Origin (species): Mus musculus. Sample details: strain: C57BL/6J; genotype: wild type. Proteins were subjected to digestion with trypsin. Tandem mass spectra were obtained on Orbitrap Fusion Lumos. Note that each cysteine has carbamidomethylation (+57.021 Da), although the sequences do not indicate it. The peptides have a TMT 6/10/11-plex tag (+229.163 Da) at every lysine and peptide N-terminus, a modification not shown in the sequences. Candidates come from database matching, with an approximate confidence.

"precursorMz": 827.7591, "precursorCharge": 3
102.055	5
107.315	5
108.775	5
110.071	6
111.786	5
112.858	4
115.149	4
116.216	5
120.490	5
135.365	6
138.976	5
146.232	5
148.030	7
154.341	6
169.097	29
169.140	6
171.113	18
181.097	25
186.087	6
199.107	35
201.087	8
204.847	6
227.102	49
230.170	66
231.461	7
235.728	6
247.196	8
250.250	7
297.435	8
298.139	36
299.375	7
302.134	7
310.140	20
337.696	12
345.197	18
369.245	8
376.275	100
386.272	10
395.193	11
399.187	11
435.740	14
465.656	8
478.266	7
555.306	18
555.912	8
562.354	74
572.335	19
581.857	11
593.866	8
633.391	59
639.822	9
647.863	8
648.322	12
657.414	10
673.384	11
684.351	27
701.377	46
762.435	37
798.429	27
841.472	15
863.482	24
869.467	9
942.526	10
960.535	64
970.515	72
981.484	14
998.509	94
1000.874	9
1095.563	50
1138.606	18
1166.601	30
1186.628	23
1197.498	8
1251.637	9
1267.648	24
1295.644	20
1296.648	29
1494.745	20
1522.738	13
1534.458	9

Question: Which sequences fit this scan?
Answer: RGEEPAEPAEPEPTEAWK, confident

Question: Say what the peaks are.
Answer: 376.275 = y1 | 998.509 = b7 | 562.354 = y2 | 970.515 = a7 | 230.170 = tag ion | 960.535 = y6 | 633.391 = y3 | 1095.563 = b8 | 227.102 = int. EP | 701.377 = b4 | 762.435 = y4 | 298.139 = int. EPA | 199.107 = int. PT | 1166.601 = b9 | 1296.648 = b10 iso1 | 169.097 = int. PA | 798.429 = b5 | 684.351 = b4-NH3 | 181.097 = int. PT-H2O | 863.482 = y5 | 1267.648 = a10 | 1186.628 = y8 | 1295.644 = b10 | 572.335 = b3 | 171.113 = int. PT-CO | 1138.606 = a9 | 555.306 = b3-NH3 | 841.472 = a6 | 981.484 = b7-NH3 | 648.322 = b10^2 | 673.384 = a4 | 395.193 = int. PAEP | 399.187 = int. PTEA | 942.526 = y6-H2O | 386.272 = b1 | 869.467 = b6 | 201.087 = int. AE | 302.134 = int. TEA | 102.055 = imm E

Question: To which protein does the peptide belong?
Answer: Protein 4.1 (Epb41, P48193), residues 592 to 609.